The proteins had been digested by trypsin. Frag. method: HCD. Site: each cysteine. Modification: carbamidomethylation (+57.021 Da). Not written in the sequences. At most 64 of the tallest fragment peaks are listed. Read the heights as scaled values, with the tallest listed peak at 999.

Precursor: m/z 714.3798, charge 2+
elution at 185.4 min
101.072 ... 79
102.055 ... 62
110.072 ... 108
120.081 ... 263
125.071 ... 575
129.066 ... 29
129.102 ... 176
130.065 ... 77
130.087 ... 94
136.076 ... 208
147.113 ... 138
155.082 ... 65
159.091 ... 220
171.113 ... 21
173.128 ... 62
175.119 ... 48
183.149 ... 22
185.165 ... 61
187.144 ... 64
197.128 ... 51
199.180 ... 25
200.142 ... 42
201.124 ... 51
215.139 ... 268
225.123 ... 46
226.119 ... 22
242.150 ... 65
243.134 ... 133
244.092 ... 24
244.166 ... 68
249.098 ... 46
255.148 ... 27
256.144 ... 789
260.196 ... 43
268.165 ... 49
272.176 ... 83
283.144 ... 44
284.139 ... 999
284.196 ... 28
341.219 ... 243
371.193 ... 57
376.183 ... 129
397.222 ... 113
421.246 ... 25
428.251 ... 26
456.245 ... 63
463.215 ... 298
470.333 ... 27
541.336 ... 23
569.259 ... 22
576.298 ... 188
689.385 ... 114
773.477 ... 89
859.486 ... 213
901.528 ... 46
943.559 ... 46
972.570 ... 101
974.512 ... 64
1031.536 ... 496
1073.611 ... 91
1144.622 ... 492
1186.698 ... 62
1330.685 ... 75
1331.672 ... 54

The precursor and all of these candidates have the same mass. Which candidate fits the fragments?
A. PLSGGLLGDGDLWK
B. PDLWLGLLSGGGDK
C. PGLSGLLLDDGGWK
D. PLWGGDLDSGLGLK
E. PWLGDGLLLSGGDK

The peptide is PWLGDGLLLSGGDK (E).

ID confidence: 99%
Assigned peaks:
m/z 284.139: b2
m/z 256.144: a2
m/z 1031.536: y11
m/z 1144.622: y12
m/z 463.215: y5
m/z 159.091: Imm-W
m/z 859.486: y9
m/z 576.298: y6
m/z 129.102: y1-H2O
m/z 147.113: y1
m/z 376.183: y4
m/z 689.385: y7
m/z 397.222: b3
m/z 130.087: y1-NH3
m/z 1330.685: y13
m/z 974.512: y10
m/z 173.128: LS-CO internal
m/z 201.124: LS internal
m/z 284.196: GLL internal
m/z 421.246: y9-H2O 2+
m/z 171.113: LG internal